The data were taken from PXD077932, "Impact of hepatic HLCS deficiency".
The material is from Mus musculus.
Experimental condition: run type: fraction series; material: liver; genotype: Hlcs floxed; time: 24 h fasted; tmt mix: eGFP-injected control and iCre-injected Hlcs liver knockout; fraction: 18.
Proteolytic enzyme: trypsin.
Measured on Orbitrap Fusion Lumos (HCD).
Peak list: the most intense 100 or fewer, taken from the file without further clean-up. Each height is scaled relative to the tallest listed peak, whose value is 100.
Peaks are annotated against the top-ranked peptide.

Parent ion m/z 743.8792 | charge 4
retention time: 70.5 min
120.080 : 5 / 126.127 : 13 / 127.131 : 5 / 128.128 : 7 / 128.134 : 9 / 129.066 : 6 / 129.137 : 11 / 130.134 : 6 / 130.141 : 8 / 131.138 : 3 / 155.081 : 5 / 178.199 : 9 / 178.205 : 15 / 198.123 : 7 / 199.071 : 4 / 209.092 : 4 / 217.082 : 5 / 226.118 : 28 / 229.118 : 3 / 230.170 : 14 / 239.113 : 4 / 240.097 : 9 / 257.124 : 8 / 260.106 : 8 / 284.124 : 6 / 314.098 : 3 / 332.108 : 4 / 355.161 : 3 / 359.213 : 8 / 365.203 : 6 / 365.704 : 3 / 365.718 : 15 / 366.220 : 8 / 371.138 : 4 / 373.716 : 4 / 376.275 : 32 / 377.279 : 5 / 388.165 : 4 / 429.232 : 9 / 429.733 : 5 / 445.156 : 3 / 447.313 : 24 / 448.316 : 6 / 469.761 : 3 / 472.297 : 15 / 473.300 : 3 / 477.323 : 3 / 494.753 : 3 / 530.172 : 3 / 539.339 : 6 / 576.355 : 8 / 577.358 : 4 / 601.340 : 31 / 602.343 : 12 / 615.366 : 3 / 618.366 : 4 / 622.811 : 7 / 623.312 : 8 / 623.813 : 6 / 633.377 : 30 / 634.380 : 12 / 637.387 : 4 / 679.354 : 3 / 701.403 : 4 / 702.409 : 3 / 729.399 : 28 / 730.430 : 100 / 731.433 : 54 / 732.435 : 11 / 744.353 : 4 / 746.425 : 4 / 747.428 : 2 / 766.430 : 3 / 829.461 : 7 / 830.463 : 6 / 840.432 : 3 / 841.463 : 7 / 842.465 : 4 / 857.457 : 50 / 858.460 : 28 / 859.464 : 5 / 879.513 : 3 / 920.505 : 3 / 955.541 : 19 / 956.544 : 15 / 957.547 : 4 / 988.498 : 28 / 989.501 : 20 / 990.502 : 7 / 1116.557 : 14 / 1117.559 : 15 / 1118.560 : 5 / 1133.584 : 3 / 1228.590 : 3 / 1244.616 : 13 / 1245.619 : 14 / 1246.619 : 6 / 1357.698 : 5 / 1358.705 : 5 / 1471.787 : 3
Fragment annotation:
376.275 → y1 +K(+229.16)
447.313 → y2 +A
576.355 → y3 +E
633.377 → y4 +G
730.430 → y5 +P
365.718 → y5 2+
955.541 → y7 +PQ
359.213 → b1 +(+229.16)-E
472.297 → b2 +L
601.340 → b3 +E
729.399 → b4 +Q
857.457 → b5 +Q
988.498 → b6 +M
1116.557 → b7 +Q
1244.616 → b8 +Q
1357.698 → b9 +I
615.366 → y4-H2O
841.463 → y6-NH3
469.761 → y7-NH3 2+
840.432 → b5-NH3
701.403 → a4
829.461 → a5
155.081 → int(PG)
198.123 → int(PQ-CO)
199.071 → int(DT-H2O)
217.082 → int(DT)
226.118 → int(PQ)
229.118 → int(LD)
257.124 → int(QQ)
260.106 → int(QM)
284.124 → int(PGE)
314.098 → int(DDT-H2O)
332.108 → int(DDT)
355.161 → int(EPQ)
388.165 → int(QQM)
230.170 → intact tag
126.127 → tag reporter
127.131 → tag reporter
128.128 → tag reporter
128.134 → tag reporter
129.137 → tag reporter
130.134 → tag reporter
130.141 → tag reporter
131.138 → tag reporter
366.220 → y5 2+ M+1
377.279 → y1 M+1
448.316 → y2 M+1
473.300 → b2 M+1
577.358 → y3 M+1
602.343 → b3 M+1
634.380 → y4 M+1
702.409 → a4 M+1
731.433 → y5 M+1
732.435 → y5 M+2
830.463 → a5 M+1
842.465 → y6-NH3 M+1
858.460 → b5 M+1
859.464 → b5 M+2
956.544 → y7 M+1
957.547 → y7 M+2
989.501 → b6 M+1
990.502 → b6 M+2
1117.559 → b7 M+1
1118.560 → b7 M+2
1245.619 → b8 M+1
1246.619 → b8 M+2
1358.705 → b9 M+1
Best candidate: (+229.16)-ELEQQMQQILDDTSEPQPGEAK(+229.16) (confidence 0.99)
PTMs: a TMT 6/10/11-plex tag on the N-terminus and a TMT 6/10/11-plex tag on K22; Monoisotopic mass: 2971.4850 Da; Error: +0.9 ppm; Intensity explained: 84%; Bond coverage: 15 of 21; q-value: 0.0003; Source protein: Carnitine O-palmitoyltransferase 1, liver isoform (Cpt1a, P97742); Position in protein: 358-379; Protein's organism: Mus musculus; Residues the ladder does not order: L10-E15, P16-Q17